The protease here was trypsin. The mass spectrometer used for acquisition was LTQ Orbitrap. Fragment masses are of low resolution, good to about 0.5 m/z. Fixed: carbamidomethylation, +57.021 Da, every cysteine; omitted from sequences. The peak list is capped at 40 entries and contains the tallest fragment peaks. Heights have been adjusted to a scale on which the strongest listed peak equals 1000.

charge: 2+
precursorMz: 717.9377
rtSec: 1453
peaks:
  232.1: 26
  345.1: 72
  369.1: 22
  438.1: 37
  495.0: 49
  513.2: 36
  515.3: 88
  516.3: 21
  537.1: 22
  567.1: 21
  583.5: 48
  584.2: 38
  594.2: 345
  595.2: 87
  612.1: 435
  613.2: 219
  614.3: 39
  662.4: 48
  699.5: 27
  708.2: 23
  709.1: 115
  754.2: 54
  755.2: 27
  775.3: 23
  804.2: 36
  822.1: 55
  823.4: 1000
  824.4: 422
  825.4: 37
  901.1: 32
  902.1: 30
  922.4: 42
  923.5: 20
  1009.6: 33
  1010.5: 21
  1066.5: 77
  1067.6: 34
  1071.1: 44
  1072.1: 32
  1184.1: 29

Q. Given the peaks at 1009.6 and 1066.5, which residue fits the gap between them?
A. The gap amounts to 56.9; the matching residue is glycine (G) at residue mass 57.0.

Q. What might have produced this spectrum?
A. LGVVGSVPIPEVIR
Confidence: 99%
Other candidates: nothing close

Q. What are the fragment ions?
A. b6-H2O = 495.0 | b6 = 513.2 | y11++ = 583.5 | b7-H2O = 594.2 | b7-H2O M+1 = 595.2 | b7 = 612.1 | y7 = 823.4 | y7 M+1 = 824.4 | y8 = 922.4 | y8 M+1 = 923.5 | y9 = 1009.6 | y9 M+1 = 1010.5 | y10 = 1066.5 | y10 M+1 = 1067.6

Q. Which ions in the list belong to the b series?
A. b6 and b7.